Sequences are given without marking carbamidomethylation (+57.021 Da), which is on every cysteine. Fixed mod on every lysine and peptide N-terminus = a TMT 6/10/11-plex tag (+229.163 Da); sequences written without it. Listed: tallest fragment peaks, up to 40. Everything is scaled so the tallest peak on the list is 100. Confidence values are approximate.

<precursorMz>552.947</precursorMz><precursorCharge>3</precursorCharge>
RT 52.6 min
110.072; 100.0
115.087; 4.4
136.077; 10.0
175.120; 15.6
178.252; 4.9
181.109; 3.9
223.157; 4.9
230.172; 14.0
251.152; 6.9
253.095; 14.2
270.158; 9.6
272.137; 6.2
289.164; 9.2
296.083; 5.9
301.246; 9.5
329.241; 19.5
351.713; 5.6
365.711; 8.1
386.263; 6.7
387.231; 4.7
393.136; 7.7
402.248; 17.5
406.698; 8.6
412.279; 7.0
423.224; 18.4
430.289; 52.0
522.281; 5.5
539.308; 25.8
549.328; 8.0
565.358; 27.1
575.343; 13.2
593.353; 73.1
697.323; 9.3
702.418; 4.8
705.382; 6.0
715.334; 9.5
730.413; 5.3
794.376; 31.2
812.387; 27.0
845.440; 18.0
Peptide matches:
#1 VTYHDP(+15.99)CHLNR: 0.70
Observed mass: 1655.819 Da
Fragment assignments: {"175.12": "y1", "289.16": "y2", "402.25": "y3", "539.31": "y4", "270.16": "y4++", "812.39": "y6", "406.70": "y6++", "329.24": "b1", "430.29": "b2", "593.35": "b3", "730.41": "b4", "365.71": "b4++", "845.44": "b5", "423.22": "b5++", "272.14": "y2-NH3", "522.28": "y4-NH3", "412.28": "b2-H2O", "575.34": "b3-H2O", "301.25": "a1", "565.36": "a3", "702.42": "a4", "223.16": "internal HL-CO", "251.15": "internal HL", "253.10": "internal HD", "110.07": "H immonium", "136.08": "Y immonium", "230.17": "tag ion"}

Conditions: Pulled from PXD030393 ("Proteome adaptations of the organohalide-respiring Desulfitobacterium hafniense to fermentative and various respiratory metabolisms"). The sample comes from Desulfitobacterium hafniense DCB-2. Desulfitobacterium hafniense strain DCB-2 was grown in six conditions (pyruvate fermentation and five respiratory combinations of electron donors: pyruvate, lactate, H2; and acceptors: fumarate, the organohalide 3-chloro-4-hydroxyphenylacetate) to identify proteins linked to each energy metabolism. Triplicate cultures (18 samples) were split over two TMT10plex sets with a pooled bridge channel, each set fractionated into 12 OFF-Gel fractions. Digested with trypsin. These are HCD spectra acquired on Orbitrap Fusion Lumos.